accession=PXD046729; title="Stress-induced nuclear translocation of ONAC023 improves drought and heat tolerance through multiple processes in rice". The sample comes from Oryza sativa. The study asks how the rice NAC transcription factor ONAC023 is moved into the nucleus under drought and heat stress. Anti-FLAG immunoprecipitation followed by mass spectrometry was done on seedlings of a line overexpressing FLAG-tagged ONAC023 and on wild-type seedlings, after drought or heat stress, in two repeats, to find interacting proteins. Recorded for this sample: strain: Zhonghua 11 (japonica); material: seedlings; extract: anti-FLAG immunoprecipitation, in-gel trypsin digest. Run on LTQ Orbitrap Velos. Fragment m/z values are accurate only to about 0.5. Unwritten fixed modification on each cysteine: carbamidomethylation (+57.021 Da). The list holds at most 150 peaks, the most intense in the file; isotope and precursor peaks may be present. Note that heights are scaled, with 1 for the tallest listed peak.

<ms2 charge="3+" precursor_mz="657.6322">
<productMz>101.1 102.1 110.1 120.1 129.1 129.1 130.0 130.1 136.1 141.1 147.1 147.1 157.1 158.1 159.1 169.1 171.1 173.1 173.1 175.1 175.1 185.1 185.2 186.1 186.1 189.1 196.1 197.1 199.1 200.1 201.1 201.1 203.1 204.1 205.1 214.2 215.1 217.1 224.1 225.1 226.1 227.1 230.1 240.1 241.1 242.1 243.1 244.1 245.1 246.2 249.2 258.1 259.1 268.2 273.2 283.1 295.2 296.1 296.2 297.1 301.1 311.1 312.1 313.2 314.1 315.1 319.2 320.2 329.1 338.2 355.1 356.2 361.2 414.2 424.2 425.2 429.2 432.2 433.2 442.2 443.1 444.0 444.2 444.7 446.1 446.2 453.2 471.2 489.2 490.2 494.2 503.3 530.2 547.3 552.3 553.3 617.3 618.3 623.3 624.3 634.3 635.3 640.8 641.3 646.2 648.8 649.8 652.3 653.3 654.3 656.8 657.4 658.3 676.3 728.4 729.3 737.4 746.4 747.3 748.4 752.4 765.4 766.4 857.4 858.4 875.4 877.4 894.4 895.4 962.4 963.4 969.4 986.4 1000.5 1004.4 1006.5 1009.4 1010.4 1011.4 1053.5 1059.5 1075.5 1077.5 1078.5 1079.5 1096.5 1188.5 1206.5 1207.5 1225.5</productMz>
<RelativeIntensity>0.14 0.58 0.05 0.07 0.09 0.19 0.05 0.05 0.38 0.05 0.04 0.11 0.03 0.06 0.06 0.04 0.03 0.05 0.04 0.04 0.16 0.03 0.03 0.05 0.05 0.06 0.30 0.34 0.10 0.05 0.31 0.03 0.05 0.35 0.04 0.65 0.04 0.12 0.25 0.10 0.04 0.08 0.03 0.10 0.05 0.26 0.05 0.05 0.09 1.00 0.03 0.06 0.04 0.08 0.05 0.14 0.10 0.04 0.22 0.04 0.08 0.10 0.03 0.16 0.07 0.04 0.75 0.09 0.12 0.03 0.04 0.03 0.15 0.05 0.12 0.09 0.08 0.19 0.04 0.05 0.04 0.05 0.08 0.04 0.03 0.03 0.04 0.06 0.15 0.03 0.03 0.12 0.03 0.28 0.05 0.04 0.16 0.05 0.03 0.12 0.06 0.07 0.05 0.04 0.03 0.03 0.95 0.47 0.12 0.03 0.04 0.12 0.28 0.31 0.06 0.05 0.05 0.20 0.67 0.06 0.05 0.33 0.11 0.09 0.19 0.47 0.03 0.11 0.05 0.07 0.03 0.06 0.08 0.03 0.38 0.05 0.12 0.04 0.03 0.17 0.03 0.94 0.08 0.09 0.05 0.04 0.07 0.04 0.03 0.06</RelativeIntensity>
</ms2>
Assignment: unassigned
Neutral mass: 1969.875 Da